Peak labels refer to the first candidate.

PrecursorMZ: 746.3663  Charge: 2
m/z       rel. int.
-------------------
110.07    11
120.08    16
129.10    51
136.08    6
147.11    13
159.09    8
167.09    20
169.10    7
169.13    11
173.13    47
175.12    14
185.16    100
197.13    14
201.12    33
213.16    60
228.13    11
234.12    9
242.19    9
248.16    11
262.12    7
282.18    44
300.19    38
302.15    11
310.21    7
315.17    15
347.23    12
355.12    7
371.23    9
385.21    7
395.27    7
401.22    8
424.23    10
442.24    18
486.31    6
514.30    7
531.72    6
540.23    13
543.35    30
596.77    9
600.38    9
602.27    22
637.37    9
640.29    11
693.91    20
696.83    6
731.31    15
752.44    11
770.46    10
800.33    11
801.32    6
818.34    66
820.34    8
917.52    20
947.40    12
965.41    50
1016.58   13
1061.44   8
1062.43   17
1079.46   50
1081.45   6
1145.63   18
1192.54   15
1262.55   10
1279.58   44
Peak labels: 110.07 [immonium H], 120.08 [immonium F], 129.10 [y1-H2O], 147.11 [y1], 173.13 [internal LS-CO], 185.16 [a2], 201.12 [internal LS], 213.16 [b2], 228.13 [internal LN], 234.12 [internal NF-CO], 248.16 [y2], 262.12 [internal NF], 282.18 [b3-H2O], 300.19 [b3], 315.17 [internal SLN], 355.12 [internal C[+57.0215]H[+57.0215]], 395.27 [b4-H2O], 424.23 [y3-H2O], 442.24 [y3], 531.72 [y8-NH3++], 540.23 [y8++], 596.77 [y9++], 602.27 [y4], 640.29 [y10++], 696.83 [y11++], 731.31 [y5], 800.33 [y6-H2O], 801.32 [y6-NH3], 818.34 [y6], 947.40 [y7-H2O], 965.41 [y7], 1061.44 [y8-H2O], 1062.43 [y8-NH3], 1079.46 [y8], 1192.54 [y9], 1262.55 [y10-NH3], 1279.58 [y10]
Suggested sequence: VLSLNFSEC[+57.0215]H[+57.0215]TK [very likely, 90%]
Mods: carbamidomethylation on C9 and carbamidomethylation on H10 | Backbone bonds with an ion: 11 of 11 | Protein match: Ras GTPase-activating protein-binding protein 2 (G3BP2, Q9UN86) | Location: 65-76 | Species: Homo sapiens | Measured neutral mass: 1490.718 Da | Residues the ladder does not order: none

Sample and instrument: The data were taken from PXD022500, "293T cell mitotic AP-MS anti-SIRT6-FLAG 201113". The biological source of the sample is Homo sapiens. Experimental condition: strain: HEK293T; material: cells; treatment: paclitaxel (mitotic arrest); time: mitosis; medium: DMEM with 10% fetal bovine serum; extract: anti-FLAG immunoprecipitation, in-gel digest. Protease for the digest: trypsin. Measured on Q Exactive HF (HCD).